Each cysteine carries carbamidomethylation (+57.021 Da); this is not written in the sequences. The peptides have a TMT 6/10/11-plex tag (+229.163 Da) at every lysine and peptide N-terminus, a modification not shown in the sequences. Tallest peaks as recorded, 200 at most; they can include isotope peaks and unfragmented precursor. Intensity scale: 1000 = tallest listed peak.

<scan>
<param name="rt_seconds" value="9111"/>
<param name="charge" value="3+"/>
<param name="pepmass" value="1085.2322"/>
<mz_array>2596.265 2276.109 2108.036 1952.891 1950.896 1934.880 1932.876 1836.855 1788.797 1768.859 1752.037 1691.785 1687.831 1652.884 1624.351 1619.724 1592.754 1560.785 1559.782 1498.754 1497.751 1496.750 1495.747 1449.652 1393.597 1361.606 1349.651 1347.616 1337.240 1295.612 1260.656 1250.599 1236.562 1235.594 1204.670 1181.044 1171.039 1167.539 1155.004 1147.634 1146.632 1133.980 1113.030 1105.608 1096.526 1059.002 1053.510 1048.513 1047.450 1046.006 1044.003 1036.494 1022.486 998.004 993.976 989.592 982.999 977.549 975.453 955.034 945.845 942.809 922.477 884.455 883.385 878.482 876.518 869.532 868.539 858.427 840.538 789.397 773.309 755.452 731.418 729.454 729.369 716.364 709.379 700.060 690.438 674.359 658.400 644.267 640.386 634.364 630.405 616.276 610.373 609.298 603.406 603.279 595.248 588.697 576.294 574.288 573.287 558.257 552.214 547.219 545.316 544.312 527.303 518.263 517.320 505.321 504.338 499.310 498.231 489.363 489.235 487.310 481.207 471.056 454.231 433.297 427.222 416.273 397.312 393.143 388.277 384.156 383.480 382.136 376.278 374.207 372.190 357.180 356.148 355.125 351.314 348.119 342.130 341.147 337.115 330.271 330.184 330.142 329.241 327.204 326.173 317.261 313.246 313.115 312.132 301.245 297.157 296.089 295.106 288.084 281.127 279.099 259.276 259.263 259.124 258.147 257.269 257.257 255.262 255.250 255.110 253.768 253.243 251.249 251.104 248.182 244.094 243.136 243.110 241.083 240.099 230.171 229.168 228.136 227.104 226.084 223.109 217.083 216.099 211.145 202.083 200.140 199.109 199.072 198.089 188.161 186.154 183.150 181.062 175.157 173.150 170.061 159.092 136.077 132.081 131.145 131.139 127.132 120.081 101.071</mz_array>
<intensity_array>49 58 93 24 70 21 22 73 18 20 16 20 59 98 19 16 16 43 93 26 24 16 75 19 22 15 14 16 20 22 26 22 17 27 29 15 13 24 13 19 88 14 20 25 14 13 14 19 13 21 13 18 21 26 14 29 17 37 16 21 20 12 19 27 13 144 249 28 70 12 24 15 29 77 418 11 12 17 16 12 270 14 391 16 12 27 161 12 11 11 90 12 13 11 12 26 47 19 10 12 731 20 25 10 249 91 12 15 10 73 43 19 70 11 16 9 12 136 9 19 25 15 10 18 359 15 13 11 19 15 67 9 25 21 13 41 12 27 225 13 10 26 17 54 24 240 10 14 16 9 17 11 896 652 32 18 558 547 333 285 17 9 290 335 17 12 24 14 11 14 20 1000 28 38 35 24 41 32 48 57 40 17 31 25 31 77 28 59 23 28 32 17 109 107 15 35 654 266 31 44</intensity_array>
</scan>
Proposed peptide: VSELPIYDNPEDRYEVQVFPEEK
Confidence: secure
Modified residues: only the fixed ones; Formula: C142[13C]8H227N31[15N]2O47; Monoisotopic mass: 3252.6596 Da; Precursor mass error: +4.7 ppm; Share of listed intensity explained: 44%; Backbone bonds with an ion: 18 of 22; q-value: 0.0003; From protein: MICOS complex subunit (MGAL_10B004737, A0A8B6DVZ6); Residues: 19-41; Taxon: Mytilus galloprovincialis; Stretches of unproven order: Y7-D8, P10-E11, R13-E15
Ions assigned:
- Q immonium, 101.071
- F immonium, 120.081
- reporter, 127.132
- reporter, 131.139
- reporter, 131.145
- Y immonium, 136.077
- tag ion, 230.171
- a1+, 301.245
- int. VQV, 327.204
- b1+, 329.241
- int. NPE, 341.147
- int. PED, 342.130
- int. PEE, 356.148
- int. EVQ, 357.180
- int. PIY, 374.207
- y1+, 376.278
- a2+, 388.277
- int. YDN, 393.143
- b2+, 416.273
- int. SELP, 427.222
- y2-H2O+, 487.310
- int. PIYD, 489.235
- int. PEDR, 498.231
- y2+, 505.321
- a3+, 517.320
- b3-H2O+, 527.303
- y7-H2O++, 544.312
- b3+, 545.316
- int. PIYDN, 603.279
- a4+, 630.405
- y3+, 634.364
- b4-H2O+, 640.386
- b4+, 658.400
- y4+, 731.418
- b5+, 755.452
- a6+, 840.538
- b6+, 868.539
- y5+, 878.482
- y12++, 884.455
- y6+, 977.549
- y15-NH3++, 1046.006
- y7+, 1105.608
- b8+, 1146.632
- b8+ isotope, 1147.634
- y8+, 1204.670
- b9+, 1260.656
- y11+, 1652.884
- y15+, 2108.036
- y19+, 2596.265

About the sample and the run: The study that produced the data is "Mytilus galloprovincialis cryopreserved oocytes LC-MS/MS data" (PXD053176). Source species: Mytilus galloprovincialis. Sample details: material: oocytes; multiplexed conditions: seawater control, DMSO 1.5 M, ethylene glycol 1.5 M, each cryoprotectant with flash freezing or monitored slow freezing; fraction: 3. Digested with trypsin. The mass spectrometer used for acquisition was LTQ Orbitrap Elite.